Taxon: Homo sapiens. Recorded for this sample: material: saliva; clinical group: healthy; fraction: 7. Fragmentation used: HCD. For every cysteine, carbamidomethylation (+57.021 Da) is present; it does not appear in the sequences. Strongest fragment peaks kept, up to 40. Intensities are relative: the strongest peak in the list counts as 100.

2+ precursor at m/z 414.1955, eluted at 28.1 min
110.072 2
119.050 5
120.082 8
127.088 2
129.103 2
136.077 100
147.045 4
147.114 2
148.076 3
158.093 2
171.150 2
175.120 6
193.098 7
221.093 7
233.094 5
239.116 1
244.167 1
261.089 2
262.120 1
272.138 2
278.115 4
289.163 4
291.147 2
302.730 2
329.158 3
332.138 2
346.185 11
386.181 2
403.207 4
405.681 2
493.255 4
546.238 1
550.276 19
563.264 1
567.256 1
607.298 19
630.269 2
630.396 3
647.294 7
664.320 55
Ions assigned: immonium F 120.082; immonium Y 136.077; y1-NH3 158.093; y1 175.120; a2 193.098; b2 221.093; GGF internal 262.120; y3-NH3 272.138; b3 278.115; y3 289.163; y4-NH3 329.158; y4 346.185; prec-NH3²⁺ 405.681; y5 493.255; y6 550.276; y7 607.298; y8-NH3 647.294; y8 664.320
Top candidate: YGGGFGGGR
ID confidence: secure
Mods: none
Formula: C36H50N12O11
Share of listed intensity explained: 83%
Taxon: Homo sapiens
Precursor neutral mass: 826.376 Da
Stretches of unproven order: none